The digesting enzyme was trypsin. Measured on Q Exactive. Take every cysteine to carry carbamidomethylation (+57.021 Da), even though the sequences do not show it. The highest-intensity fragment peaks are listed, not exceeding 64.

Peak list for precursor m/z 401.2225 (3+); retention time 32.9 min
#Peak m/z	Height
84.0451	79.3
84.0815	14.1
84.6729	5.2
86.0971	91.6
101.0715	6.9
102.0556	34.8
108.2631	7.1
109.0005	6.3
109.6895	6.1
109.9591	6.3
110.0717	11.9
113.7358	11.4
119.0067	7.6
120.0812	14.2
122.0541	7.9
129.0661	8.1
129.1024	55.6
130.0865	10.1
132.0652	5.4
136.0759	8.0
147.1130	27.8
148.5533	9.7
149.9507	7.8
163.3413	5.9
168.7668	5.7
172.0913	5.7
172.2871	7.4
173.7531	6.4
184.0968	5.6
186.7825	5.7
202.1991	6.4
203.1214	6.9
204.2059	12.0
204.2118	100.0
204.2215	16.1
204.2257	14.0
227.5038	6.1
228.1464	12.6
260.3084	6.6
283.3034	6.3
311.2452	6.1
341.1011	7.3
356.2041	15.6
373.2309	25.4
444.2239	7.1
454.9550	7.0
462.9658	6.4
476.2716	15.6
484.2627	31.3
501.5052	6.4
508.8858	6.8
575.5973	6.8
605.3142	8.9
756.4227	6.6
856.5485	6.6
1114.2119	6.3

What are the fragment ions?
y1	147.1130
y4	476.2716
y5	605.3142
b2	228.1464
b3	356.2041
b4	484.2627
y1-H2O	129.1024
y1-NH3	130.0865
Imm-E-H2O	84.0451
Imm-K-NH3	84.0815
Imm-L/I	86.0971
Imm-Q	101.0715
Imm-E	102.0556

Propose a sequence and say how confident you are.
RAQQLESEIK
Reliability: secure